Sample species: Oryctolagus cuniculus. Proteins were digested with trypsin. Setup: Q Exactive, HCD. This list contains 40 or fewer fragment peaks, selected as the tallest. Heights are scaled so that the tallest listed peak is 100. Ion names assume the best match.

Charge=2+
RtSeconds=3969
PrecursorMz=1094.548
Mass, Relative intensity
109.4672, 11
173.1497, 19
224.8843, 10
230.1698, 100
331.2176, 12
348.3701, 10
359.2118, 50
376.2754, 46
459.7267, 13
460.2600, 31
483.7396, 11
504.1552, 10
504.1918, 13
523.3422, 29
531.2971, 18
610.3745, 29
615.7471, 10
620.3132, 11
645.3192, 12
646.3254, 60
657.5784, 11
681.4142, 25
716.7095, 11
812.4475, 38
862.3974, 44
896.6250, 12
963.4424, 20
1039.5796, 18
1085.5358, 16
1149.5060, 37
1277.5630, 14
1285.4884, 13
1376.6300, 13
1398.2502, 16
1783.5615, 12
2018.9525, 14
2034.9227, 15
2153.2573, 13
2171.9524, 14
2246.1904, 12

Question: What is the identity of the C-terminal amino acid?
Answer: K (lysine).

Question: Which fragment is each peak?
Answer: 376.2754 -> y1; 523.3422 -> y2; 610.3745 -> y3; 681.4142 -> y4; 812.4475 -> y5; 1039.5796 -> y7; 359.2118 -> b1; 460.2600 -> b2; 531.2971 -> b3; 646.3254 -> b4; 862.3974 -> b6; 963.4424 -> b7; 1149.5060 -> b9; 1277.5630 -> b10; 1376.6300 -> b11; 331.2176 -> a1; 1085.5358 -> precursor-H2O 2+; 230.1698 -> whole tag

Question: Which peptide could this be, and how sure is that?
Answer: [+229.1629]-ETADTDTADQVMASFK[+229.1629]
Reliability: very strong, 99%

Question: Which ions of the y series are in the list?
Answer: y1, y2, y3, y4, y5 and y7.

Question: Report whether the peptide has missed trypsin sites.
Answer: No.